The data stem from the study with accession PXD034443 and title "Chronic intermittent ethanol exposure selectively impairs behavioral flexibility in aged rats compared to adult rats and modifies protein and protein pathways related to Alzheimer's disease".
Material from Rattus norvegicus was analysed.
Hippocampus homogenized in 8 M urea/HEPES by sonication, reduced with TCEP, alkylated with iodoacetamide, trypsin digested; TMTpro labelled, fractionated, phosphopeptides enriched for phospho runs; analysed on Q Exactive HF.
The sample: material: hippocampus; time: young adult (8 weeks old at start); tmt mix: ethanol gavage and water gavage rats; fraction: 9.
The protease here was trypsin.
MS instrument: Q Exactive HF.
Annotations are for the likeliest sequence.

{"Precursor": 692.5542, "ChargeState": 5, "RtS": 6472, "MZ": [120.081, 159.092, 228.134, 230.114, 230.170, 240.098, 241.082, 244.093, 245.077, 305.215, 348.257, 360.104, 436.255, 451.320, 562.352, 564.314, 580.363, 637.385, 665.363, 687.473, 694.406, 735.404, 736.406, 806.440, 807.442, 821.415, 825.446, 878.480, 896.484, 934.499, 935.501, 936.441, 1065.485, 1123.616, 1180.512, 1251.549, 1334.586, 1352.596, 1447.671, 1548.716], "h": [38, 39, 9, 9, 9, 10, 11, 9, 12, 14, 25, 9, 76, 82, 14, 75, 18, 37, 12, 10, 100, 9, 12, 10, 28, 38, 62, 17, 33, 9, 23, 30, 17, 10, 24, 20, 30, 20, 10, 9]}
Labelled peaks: y1+ at 451.32 | y2+ at 580.36 | y3+ at 637.39 | y4+ at 694.41 | y5+ at 825.45 | y6+ at 896.48 | y8+ at 1123.62 | b1+ at 436.26 | b2+ at 564.31 | b4+ at 821.42 | b5+ at 936.44 | b6+ at 1065.49 | b7+ at 1180.51 | b8+ at 1251.55 | b9+ at 1352.60 | y2-H2O+ at 562.35 | y5-H2O+ at 807.44 | y6-H2O+ at 878.48 | b9-H2O+ at 1334.59 | b10-H2O+ at 1447.67 | b11-H2O+ at 1548.72 | a3+ at 665.36 | NL internal at 228.13 | TQ internal at 230.11 | QD internal at 244.09 | DE internal at 245.08 | DED internal at 360.10 | imm(W) at 159.09 | intact tag at 305.22
Plausible peptides:
  (tmtpro)-MQEQDEDATLTQLATAWVNLAMGGEK(tmtpro) (confidence 99%)
Molecular formula: C136[13C]14H242N34[15N]4O50S2 | Calculated monoisotopic mass: 3457.7355 Da | Explained intensity: 84% | Bonds covered: 15 of 25 | Observed mass: 3457.735 Da